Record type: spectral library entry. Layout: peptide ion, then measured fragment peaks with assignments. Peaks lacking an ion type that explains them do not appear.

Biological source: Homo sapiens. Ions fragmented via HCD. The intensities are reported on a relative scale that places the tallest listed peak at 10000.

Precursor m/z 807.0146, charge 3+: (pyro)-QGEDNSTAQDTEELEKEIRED
852.896 <10000> y14^2
903.420 <9004> y15^2
946.937 <7700> y16^2
753.350 <5991> y12^2
817.375 <5771> y13^2
808.865 <4778> y13-17^2
695.836 <3032> y11^2
661.312 <2744> y5
527.171 <2605> b5
532.272 <2372> y4
298.102 <2333> b3
614.204 <2313> b6
413.129 <2250> b4
419.187 <1964> y3
918.449 <1797> y7
509.164 <1737> b5-18
789.405 <1697> y6
1031.535 <1608> y8
1160.579 <1583> y9
938.427 <1553> y16-17^2
596.193 <1482> b6-18
395.116 <1460> b4-18
1004.453 <1277> y17^2 13C
169.060 <1156> b2
270.107 <963> a3
230.076 <950> int. DN
1003.948 <934> y17^2
801.346 <931> p-17^3
510.146 <848> b5-17
843.893 <771> y14-18^2
744.343 <710> y12-18^2
697.234 <631> b7-18
580.794 <478> y9^2
395.205 <477> y6^2
937.929 <475> y16-18^2
202.081 <436> int. NS
499.179 <435> a5
Posterior probability: 99%

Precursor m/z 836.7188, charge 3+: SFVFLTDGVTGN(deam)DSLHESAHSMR
235.108 <10000> b2
957.922 <7476> y18^2
207.113 <7451> a2
1014.464 <6973> y19^2
849.879 <6909> y16^2
334.176 <6079> b3
771.835 <4856> y14^2
954.418 <4509> y8
907.391 <4058> y17^2
688.321 <4043> y6
1542.656 <3982> y14
817.358 <3550> y7
1087.994 <3359> y20^2
821.381 <3325> y15^2
1154.542 <3315> y10
1441.630 <2734> b14
175.119 <2729> y1
1067.487 <2590> y9
721.315 <2255> y13^2
1137.537 <2198> y21^2
481.245 <1821> b4
601.294 <1741> y5
393.192 <873> y3
1269.583 <845> y11
Posterior probability: 99%

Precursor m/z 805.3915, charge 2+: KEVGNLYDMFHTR
175.119 <10000> y1
1253.562 <9321> y10
240.134 <7243> b2-18
691.333 <6966> y5
969.421 <6602> y7
1352.644 <6188> y11
718.334 <3686> b12^2
1082.503 <3272> y8
1481.686 <2779> y12
276.166 <2692> y2
258.144 <2618> b2
136.075 <2121> imm Y
413.224 <2022> y3
357.213 <1859> b3
511.254 <1761> b5-17
1196.541 <1596> y9
120.081 <1543> imm F
339.203 <1492> b3-18
560.291 <1360> y4
271.140 <1260> int. VGN
1236.542 <1236> y10-17
286.138 <1186> int. EVG
241.116 <1124> b2-17
1197.560 <1065> b10
158.092 <892> y1-17
396.199 <849> y3-17
416.176 <844> int. MFH
112.087 <645> imm R-17
268.128 <624> int. EVG-18
Posterior probability: 99%

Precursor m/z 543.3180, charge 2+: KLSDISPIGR
844.449 <10000> y8
957.534 <4527> y9
642.392 <3996> y6
529.308 <2485> y5
534.806 <1709> p-17^2
757.420 <1341> y7
442.276 <1136> y4
242.185 <983> b2
534.312 <982> p-18^2
175.118 <834> y1
444.243 <706> b4
201.123 <388> int. LS
173.128 <374> int. LS-28
225.160 <335> b2-17
171.112 <334> int. IG
232.139 <292> y2
129.111 <285> imm R
557.325 <248> b5
224.174 <245> b2-18
425.252 <224> y4-17
265.154 <185> y5^2
Posterior probability: 99%